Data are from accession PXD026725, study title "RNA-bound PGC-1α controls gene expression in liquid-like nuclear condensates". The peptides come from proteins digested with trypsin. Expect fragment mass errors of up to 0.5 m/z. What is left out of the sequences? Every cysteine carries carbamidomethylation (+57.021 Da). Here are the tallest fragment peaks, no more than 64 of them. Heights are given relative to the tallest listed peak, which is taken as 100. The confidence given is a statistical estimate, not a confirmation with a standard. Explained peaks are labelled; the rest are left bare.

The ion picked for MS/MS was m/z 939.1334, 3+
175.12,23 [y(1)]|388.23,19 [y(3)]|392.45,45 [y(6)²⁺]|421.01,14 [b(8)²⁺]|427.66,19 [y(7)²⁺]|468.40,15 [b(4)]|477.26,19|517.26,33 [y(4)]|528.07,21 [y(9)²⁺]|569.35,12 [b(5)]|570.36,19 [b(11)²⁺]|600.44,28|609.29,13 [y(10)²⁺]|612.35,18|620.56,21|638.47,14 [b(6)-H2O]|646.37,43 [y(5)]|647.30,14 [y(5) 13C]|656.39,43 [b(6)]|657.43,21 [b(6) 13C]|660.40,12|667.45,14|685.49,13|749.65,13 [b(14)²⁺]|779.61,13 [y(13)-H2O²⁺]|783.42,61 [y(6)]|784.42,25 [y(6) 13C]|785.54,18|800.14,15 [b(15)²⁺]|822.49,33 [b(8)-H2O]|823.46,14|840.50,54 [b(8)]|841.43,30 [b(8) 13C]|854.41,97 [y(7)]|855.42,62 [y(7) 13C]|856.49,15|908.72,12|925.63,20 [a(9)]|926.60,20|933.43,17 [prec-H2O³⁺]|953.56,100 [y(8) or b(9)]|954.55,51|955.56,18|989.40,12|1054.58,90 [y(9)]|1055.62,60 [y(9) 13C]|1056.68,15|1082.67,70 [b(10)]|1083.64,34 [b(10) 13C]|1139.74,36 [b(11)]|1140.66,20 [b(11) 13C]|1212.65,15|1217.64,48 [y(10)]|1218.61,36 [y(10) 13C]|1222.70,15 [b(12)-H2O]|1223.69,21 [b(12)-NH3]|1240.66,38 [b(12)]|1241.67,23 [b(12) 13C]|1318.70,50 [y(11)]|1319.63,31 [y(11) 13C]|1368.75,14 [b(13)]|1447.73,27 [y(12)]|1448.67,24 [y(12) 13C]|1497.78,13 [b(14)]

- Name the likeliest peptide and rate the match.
  1. RPLTTSPSLEGTQETYTVAHEENVR, 99%

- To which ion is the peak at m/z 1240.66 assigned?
  m/z 1240.66 = b(12); the first 12 residues (RPLTTSPSLEGT), charge 1+.

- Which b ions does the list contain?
  b4, b5, b6, b8, b10, b11, b12, b13, b14 and b15.